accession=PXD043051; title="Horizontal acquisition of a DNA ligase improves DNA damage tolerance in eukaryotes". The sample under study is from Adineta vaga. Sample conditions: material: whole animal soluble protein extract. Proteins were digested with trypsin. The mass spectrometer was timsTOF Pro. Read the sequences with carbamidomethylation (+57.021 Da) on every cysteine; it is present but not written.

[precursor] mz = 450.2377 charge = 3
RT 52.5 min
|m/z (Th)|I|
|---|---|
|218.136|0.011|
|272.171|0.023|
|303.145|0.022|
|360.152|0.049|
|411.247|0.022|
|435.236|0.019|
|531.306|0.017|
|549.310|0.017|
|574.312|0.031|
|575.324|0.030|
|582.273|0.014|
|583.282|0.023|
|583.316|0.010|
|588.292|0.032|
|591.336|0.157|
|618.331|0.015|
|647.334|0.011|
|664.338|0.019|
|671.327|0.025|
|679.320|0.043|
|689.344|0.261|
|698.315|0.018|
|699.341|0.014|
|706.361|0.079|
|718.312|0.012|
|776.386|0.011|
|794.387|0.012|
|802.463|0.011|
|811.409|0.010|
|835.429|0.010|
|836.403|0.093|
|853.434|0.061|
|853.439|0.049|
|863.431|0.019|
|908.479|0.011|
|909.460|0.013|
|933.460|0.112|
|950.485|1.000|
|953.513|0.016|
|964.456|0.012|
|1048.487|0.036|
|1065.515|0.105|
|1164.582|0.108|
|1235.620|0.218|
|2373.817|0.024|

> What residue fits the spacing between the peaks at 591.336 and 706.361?
The spacing comes out at 115.025. That corresponds to aspartate (D), residue mass 115.027.

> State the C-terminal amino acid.
Residue: arginine (R).

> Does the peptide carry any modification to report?
No.

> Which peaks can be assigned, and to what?
272.171 → y2+ +PR
591.336 → y4+ +YR
706.361 → y5+ +D
853.434 → y6+ +F
950.485 → y7+ +P
1065.515 → y8+ +D
1164.582 → y9+ +V
1235.620 → y10+ +A
411.247 → y3-NH3+
574.312 → y4-NH3+
689.344 → y5-NH3+
835.429 → y6-H2O+
836.403 → y6-NH3+
933.460 → y7-NH3+
1048.487 → y8-NH3+
679.320 → int PFDYR

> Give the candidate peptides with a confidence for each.
LAVDPFDYRPR (high, 99%)

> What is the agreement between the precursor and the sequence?
The error is -1.7 ppm, given a calculated m/z of 450.2385.

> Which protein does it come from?
Uncharacterized protein (EDS130_LOCUS10387, A0A814AKT4, Adineta ricciae), residues 229 to 239 (shared; other genes: 1).

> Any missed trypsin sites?
Zero.

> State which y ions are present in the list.
y2, y4, y5, y6, y7, y8, y9 and y10.